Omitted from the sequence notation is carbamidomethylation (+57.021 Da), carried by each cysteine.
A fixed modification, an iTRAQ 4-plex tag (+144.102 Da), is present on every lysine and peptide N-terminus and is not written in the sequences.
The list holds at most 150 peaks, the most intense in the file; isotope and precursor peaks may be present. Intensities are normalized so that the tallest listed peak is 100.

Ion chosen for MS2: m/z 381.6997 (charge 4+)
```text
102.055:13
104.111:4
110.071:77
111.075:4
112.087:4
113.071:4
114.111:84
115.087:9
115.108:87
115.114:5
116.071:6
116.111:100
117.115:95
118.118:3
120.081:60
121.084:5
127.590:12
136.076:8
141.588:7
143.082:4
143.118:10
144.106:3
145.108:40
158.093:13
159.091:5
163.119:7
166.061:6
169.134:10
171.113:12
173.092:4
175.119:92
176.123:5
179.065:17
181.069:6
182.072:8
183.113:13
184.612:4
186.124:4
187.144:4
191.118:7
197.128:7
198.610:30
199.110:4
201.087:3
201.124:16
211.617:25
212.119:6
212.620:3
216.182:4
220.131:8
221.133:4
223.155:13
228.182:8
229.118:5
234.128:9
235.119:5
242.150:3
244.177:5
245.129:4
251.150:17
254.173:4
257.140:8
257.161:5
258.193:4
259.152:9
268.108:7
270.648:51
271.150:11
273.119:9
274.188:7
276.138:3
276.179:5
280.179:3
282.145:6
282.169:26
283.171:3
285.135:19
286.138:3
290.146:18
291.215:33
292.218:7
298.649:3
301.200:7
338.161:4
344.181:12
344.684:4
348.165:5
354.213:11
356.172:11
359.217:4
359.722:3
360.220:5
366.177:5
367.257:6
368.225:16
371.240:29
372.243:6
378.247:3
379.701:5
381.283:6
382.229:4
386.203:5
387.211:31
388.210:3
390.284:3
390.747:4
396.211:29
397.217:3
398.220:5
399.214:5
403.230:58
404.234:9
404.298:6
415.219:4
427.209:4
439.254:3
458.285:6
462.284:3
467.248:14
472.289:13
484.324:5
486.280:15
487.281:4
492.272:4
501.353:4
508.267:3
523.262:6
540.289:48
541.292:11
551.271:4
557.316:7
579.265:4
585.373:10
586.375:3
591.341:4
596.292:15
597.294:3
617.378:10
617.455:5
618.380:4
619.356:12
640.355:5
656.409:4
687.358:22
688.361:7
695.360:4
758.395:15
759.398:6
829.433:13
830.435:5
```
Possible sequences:
1. HNAEVAAFHLDR, very strong
Elemental formula: C64[13C]3H102N21[15N]O19
Bond coverage: 11 of 11
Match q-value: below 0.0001
Protein's organism: Mus musculus
Residues the ladder does not order: none
Peaks accounted for:
  175.119 y1
  290.146 y2
  403.230 y3
  540.289 y4
  270.648 y4^2
  687.358 y5
  344.181 y5^2
  758.395 y6
  379.701 y6^2
  829.433 y7
  415.219 y7^2
  282.169 b1
  141.588 b1^2
  396.211 b2
  198.610 b2^2
  467.248 b3
  234.128 b3^2
  596.292 b4
  298.649 b4^2
  695.360 b5
  158.093 y1-NH3
  273.119 y2-NH3
  386.203 y3-NH3
  523.262 y4-NH3
  579.265 b4-NH3
  254.173 a1
  439.254 a3
  115.087 int. AA-CO
  143.082 int. AA
  143.118 int. VA-CO
  171.113 int. VA
  173.092 int. AE-CO
  201.087 int. AE
  201.124 int. EV-CO
  223.155 int. HL-CO
  229.118 int. EV
  242.150 int. VAA
  251.150 int. HL
  257.140 int. FH-CO
  285.135 int. FH
  356.172 int. AFH
  366.177 int. HLD
  398.220 int. FHL
  427.209 int. AAFH
  102.055 Imm-E
  110.071 Imm-H
  112.087 Imm-R-NH3
  120.081 Imm-F
  145.108 tag ion
  114.111 reporter
  115.108 reporter
  115.114 reporter
  116.111 reporter
  117.115 reporter
  111.075 Imm-H M+1
  118.118 reporter M+1
  121.084 Imm-F M+1
  176.123 y1 M+1
  199.110 b2^2 M+1
  271.150 y4^2 M+1
  283.171 b1 M+1
  286.138 int. FH M+1
  344.684 y5^2 M+1
  397.217 b2 M+1
  404.234 y3 M+1
  541.292 y4 M+1
  597.294 b4 M+1
  688.361 y5 M+1
  759.398 y6 M+1
  830.435 y7 M+1

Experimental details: The origin of the sample is Mus musculus. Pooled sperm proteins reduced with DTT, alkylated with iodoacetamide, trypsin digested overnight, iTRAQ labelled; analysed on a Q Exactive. Experimental condition: material: sperm; itraq mix: Cmtm4 knockout and wild type. Enzyme: trypsin. Data acquired on Q Exactive.